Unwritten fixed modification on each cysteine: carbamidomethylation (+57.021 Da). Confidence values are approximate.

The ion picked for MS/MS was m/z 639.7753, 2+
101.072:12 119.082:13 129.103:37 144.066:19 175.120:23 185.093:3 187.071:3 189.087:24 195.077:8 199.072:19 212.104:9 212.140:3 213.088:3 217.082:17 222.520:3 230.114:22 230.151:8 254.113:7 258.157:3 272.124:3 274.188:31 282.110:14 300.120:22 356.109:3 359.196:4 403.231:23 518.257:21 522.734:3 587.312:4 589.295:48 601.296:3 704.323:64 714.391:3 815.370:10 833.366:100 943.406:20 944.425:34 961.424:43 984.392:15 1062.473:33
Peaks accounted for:
101.072	imm(Q)
175.120	y1
187.071	int(DA)
189.087	a2
199.072	b2-H2O
212.104	int(TQ-H2O)
217.082	b2
230.114	int(TQ)
274.188	y2
300.120	b3-H2O
403.231	y3
518.257	y4
522.734	y9-H2O++
589.295	y5
704.323	y6
833.366	y7
943.406	y8-H2O
961.424	y8
1062.473	y9
Putative peptide: DTTQEDADEVR [99%]
Mods: none
Molecular formula: C49H79N15O25
Monoisotopic mass: 1277.5372 Da
Precursor mass error: -0.9 ppm
Share of listed intensity explained: 73%
Backbone bonds with an ion: 9 of 10
Observed mass: 1277.536 Da
Residues whose order the peaks leave open: D1-T2

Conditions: The sample material stems from Verticillium dahliae JR2. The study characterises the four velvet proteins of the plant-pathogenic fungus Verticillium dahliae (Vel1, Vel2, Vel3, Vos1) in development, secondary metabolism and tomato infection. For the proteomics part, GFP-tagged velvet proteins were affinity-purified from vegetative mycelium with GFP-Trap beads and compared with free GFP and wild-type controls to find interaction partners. For digestion, trypsin was used. Measurements were performed with Q Exactive HF as the instrument. Processing: isotope clusters collapsed and converted to charge 1; other peaks left as measured.